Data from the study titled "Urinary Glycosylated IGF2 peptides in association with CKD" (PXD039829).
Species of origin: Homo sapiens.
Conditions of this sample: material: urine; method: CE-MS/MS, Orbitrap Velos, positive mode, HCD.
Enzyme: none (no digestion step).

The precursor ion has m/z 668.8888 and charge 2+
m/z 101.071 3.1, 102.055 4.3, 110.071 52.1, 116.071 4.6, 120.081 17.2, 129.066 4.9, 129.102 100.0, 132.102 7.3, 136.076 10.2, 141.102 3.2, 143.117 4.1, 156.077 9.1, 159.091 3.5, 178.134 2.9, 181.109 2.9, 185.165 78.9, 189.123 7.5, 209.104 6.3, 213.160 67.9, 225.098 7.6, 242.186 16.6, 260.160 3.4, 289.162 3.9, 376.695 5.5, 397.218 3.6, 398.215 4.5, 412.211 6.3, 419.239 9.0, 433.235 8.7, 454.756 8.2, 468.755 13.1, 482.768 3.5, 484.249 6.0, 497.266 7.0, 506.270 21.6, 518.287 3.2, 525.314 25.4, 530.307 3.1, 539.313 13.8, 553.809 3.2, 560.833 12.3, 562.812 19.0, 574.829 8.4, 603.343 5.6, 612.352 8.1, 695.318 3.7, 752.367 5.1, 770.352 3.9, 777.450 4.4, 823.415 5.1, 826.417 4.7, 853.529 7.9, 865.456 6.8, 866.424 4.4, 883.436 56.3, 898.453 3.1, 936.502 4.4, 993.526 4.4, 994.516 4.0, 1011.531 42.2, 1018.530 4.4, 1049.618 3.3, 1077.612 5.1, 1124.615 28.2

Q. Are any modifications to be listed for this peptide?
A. The answer is no.

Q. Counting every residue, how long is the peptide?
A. 13 amino acid residues.

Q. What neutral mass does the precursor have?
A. 1335.763 Da, obtained as 2 × (m/z − 1.00728).

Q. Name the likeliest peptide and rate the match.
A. LVIKGARDSHAGL [99%]

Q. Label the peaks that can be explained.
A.
101.071	internal GA-CO
110.071	immonium H
129.066	internal GA
132.102	y1
181.109	internal HA-CO
185.165	a2
189.123	y2
209.104	internal HA
213.160	b2
225.098	internal SH
242.186	internal IK
260.160	y3
397.218	y4
484.249	y5
497.266	y10-H2O++
506.270	y10++
530.307	b10-H2O++
539.313	b10++
553.809	y11-H2O++
562.812	y11++
574.829	b11++
603.343	b12++
612.352	y12++
826.417	y8
853.529	b8
883.436	y9
993.526	y10-H2O
1011.531	y10
1049.618	a10
1077.612	b10
1124.615	y11

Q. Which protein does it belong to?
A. Secreted and transmembrane protein 1 (SECTM1, Q8WVN6), residues 102 to 114.

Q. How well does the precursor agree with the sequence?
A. theoretical_mz=668.8884; error=+0.6 ppm.

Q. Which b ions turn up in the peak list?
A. b2, b8, b10, b11 and b12.